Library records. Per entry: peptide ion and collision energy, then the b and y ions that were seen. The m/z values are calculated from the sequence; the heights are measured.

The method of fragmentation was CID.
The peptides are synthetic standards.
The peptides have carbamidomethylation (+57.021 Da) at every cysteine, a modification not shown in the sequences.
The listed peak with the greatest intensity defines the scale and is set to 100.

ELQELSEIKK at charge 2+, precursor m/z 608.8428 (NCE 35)
243.1339,9.43% b2; 275.2078,19.32% y2; 359.2289,1.54% y6^2+; 371.1925,14.72% b3
388.2918,34.30% y3; 487.7795,46.22% y8^2+; 500.2351,12.34% b4; 517.3344,21.91% y4
535.7900,3.93% b9^2+; 544.3215,27.42% y9^2+; 604.3665,2.22% y5; 613.3192,2.95% b5
700.3512,9.06% b6; 717.4505,86.96% y6; 829.3938,15.73% b7; 846.4931,100.00% y7
942.4778,16.17% b8; 974.5517,46.17% y8; 1070.5729,8.81% b9; 1087.6357,0.89% y9

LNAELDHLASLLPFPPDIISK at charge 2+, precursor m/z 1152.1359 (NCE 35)
347.2289,1.27% y3; 428.2140,9.88% b4; 460.3130,5.34% y4; 541.2980,0.61% b5
563.8290,0.47% y10^2+; 575.3399,4.34% y5; 589.3142,1.37% b11^2+; 620.3710,1.38% y11^2+
656.3250,3.35% b6; 672.3926,3.59% y6; 694.3826,1.40% b13^2+; 699.4056,1.69% y13^2+
755.9476,1.14% y14^2+; 769.4454,79.59% y7; 793.3839,12.27% b7; 816.4432,1.26% b15^2+
824.4771,4.70% y15^2+; 906.4680,29.20% b8; 916.5139,6.60% y8; 922.4831,2.24% b17^2+
938.5326,7.35% y17^2+; 977.5051,31.01% b9; 1003.0539,4.32% y18^2+; 1013.5666,100.00% y9
1035.5671,3.51% b19^2+; 1038.5724,8.95% y19^2+; 1064.5371,12.20% b10; 1079.0831,4.14% b20^2+
1095.5939,5.03% y20^2+; 1126.6506,42.90% y10; 1177.6212,23.69% b11; 1239.7347,8.23% y11
1290.7052,92.33% b12; 1326.7667,28.78% y12; 1387.7579,3.52% b13; 1397.8038,29.71% y13
1510.8879,9.53% y14; 1534.8264,57.76% b14; 1631.8792,2.36% b15; 1647.9469,11.21% y15
1728.9319,2.40% b16; 1762.9738,3.60% y16; 1843.9589,4.67% b17; 1876.0579,6.79% y17
1957.0430,2.00% b18

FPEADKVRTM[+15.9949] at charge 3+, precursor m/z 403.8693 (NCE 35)
166.0532,1.23% y1; 212.1047,0.10% y3^2+; 245.1284,7.34% b2; 261.6389,3.09% y4^2+
267.1009,2.91% y2; 344.6687,0.53% b6^2+; 374.1711,2.60% b3; 394.2029,1.43% b7^2+
418.7184,10.93% y7^2+; 423.2020,7.09% y3; 445.2082,0.67% b4; 472.2534,1.62% b8^2+
483.2397,73.54% y8^2+; 522.7773,25.92% b9^2+; 531.7661,100.00% y9^2+; 560.2351,6.28% b5
650.3654,2.61% y5; 688.3301,2.29% b6; 765.3923,0.57% y6; 787.3985,0.01% b7
836.4294,1.83% y7; 965.4720,0.07% y8

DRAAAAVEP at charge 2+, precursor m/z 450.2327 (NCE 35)
243.1270,0.36% b5^2+; 245.1132,10.94% y2; 272.1353,0.48% b2; 278.6455,0.41% b6^2+
328.1797,7.51% b7^2+; 343.1725,1.52% b3; 344.1816,2.33% y3; 392.7010,30.83% b8^2+
392.7192,30.83% y8^2+; 414.2096,3.44% b4; 415.2187,2.68% y4; 485.2467,3.34% b5
486.2558,1.19% y5; 556.2838,7.64% b6; 557.2930,2.12% y6; 628.3301,0.25% y7
655.3522,38.65% b7; 784.3948,100.00% b8; 784.4312,100.00% y8

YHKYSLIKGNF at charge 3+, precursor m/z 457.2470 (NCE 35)
151.0684,0.08% b2^2+; 166.0863,22.29% y1; 215.1159,0.14% b3^2+; 233.1264,0.23% y4^2+
280.1292,0.87% y2; 289.6685,2.35% y5^2+; 296.6476,5.00% b4^2+; 301.1295,29.00% b2
337.1506,2.50% y3; 340.1635,7.18% b5^2+; 346.2105,3.51% y6^2+; 389.7265,1.40% y7^2+
396.7056,28.25% b6^2+; 429.2245,6.43% b3; 453.2476,0.25% b7^2+; 465.2456,14.50% y4
471.2582,0.51% y8^2+; 517.2951,9.70% b8^2+; 535.3057,36.25% y9^2+; 545.8058,7.79% b9^2+
578.3297,49.66% y5; 592.2878,8.72% b4; 602.8273,100.00% b10^2+; 603.8351,68.85% y10^2+
679.3198,2.67% b5; 691.4138,7.95% y6; 778.4457,3.44% y7; 792.4039,3.95% b6
905.4880,5.65% b7; 941.5091,2.64% y8; 1033.5829,0.03% b8; 1090.6044,0.06% b9